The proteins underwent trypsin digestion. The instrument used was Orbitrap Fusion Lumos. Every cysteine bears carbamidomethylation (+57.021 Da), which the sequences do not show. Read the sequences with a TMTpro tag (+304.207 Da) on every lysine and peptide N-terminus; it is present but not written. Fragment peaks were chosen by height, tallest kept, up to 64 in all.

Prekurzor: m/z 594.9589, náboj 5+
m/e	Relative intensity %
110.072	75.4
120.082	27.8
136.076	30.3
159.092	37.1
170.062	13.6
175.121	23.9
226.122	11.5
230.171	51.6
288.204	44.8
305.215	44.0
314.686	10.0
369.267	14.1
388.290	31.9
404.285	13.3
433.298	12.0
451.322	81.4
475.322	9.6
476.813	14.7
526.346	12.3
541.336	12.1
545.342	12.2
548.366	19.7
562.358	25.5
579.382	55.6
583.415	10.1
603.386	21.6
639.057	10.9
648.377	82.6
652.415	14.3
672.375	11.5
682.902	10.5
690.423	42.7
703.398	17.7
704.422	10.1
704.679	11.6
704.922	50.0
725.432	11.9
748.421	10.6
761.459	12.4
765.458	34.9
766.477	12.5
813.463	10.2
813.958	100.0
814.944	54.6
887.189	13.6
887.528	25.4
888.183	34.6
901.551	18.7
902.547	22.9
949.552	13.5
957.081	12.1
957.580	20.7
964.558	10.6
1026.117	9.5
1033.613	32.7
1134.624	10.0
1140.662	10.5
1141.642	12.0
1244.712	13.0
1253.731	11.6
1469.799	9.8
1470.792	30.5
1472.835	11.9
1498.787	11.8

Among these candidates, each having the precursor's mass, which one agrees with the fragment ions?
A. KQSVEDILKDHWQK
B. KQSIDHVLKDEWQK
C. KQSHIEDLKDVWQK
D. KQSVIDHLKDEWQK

A, namely KQSVEDILKDHWQK. Matched ions (b and y): 12 for A, 6 for B, 7 for C and 7 for D.

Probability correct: 99%
Peak identities:
ion	m/z
b6²⁺	648.377
y1	451.322
imm(H)	110.072
y2	579.382
b7²⁺	704.922
tag ion	305.215
b10³⁺	690.423
imm(W)	159.092
y3	765.458
y2-NH3	562.358
y9-NH3²⁺	887.528
b3²⁺	476.813
b1²⁺	369.267
b8²⁺	761.459
b4²⁺	526.346
b2²⁺	433.298
y6²⁺	725.432
y3-NH3	748.421
b10-H2O²⁺	1026.117